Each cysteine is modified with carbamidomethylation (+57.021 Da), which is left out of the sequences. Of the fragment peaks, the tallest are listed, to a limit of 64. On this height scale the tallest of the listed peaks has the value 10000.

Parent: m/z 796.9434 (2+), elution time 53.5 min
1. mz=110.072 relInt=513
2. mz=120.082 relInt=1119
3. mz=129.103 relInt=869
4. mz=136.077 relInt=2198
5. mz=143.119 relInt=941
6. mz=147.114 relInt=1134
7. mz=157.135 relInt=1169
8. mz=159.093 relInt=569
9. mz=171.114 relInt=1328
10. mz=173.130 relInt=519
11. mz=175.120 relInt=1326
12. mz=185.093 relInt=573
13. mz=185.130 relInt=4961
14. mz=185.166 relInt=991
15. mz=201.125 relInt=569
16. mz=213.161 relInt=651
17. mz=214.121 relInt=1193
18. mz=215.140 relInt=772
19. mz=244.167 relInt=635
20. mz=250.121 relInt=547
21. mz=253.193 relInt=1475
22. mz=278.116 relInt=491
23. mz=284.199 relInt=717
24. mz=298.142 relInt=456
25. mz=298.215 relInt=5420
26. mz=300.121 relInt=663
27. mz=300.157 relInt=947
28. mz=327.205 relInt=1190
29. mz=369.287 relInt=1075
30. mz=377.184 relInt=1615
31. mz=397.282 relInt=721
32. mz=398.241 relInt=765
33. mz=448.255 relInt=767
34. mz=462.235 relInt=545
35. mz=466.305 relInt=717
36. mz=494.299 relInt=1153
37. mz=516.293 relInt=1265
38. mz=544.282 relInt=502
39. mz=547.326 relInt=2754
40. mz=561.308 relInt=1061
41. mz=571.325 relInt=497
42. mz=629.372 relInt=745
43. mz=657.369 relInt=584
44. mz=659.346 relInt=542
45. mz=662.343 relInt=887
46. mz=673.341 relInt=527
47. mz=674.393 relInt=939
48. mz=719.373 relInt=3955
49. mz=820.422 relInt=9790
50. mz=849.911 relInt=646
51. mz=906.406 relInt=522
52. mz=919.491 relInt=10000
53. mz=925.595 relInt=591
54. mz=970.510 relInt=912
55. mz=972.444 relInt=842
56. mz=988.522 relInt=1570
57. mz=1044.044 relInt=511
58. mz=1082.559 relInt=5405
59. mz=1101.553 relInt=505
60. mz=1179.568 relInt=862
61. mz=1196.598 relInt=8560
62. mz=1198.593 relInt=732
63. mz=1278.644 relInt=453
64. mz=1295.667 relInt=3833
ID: IAIVNYVTGN[+0.9840]VTATR
ID confidence: 0.99
Elemental formula: C70H117N19O23
Monoisotopic mass: 1591.8570 Da
Precursor mass error: +9.6 ppm
Bond coverage: 10 of 14
Protein's organism: Homo sapiens
Residues whose order the peaks leave open: I1-A2, G9-N10, T12-T14
What each peak is:
- y1, 175.12
- y4, 448.26
- y5, 547.33
- y7, 719.37
- y8, 820.42
- y9, 919.49
- y10, 1082.56
- y11, 1196.60
- y12, 1295.67
- b2, 185.13
- b3, 298.22
- b4, 397.28
- b6, 674.39
- y11-NH3, 1179.57
- y12-NH3, 1278.64
- b5-NH3, 494.30
- b6-NH3, 657.37
- a2, 157.14
- a4, 369.29
- int. VT-CO, 173.13
- int. IV-CO, 185.17
- int. VT, 201.13
- int. IV, 213.16
- int. VN, 214.12
- int. NY-CO, 250.12
- int. NY, 278.12
- int. AIV, 284.20
- int. IVN, 327.21
- int. VNY, 377.18
- int. AIVN, 398.24
- imm(Y), 136.08

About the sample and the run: Sample origin: Homo sapiens. The fragmentation method was HCD.